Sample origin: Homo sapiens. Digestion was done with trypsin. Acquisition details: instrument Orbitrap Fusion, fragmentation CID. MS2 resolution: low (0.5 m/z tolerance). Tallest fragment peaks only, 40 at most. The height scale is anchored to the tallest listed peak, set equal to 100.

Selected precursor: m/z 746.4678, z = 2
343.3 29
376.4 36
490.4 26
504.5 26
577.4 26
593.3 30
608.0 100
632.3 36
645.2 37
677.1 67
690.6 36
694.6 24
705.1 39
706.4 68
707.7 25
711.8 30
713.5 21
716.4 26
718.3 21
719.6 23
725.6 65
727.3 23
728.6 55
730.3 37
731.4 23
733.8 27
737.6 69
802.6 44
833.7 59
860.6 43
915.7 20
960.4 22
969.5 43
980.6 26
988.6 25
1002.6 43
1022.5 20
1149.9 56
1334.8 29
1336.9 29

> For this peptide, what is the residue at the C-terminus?
Residue: lysine (K).

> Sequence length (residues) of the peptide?
The peptide is 8 residues long.

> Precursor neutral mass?
1490.921 Da; that is (m/z − 1.00728) times 2.

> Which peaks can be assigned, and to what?
376.4 [y_1 +K[+229.1629]], 504.5 [y_2 +Q], 632.3 [y_3 +Q], 802.6 [y_4 +K[+42.0106]], 915.7 [y_5 +L], 1002.6 [y_6 +S], 1149.9 [y_7 +F], 343.3 [b_1 +[+229.1629]-L], 490.4 [b_2 +F], 577.4 [b_3 +S], 690.6 [b_4 +L], 860.6 [b_5 +K[+42.0106]], 988.6 [b_6 +Q], 737.6 [parent-H2O^2+]

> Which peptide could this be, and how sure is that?
[+229.1629]-LFSLK[+42.0106]QQK[+229.1629]
Estimated confidence: 0.99

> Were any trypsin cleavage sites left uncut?
Zero.

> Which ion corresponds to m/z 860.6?
You are looking at b_5 at m/z 860.6, which corresponds to the first 5 residues (LFSLK), charge 1+.

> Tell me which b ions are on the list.
b1, b2, b3, b4, b5 and b6.

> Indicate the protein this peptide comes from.
NEDD8-conjugating enzyme Ubc12 (UBE2M, P61081), residues 4 to 11.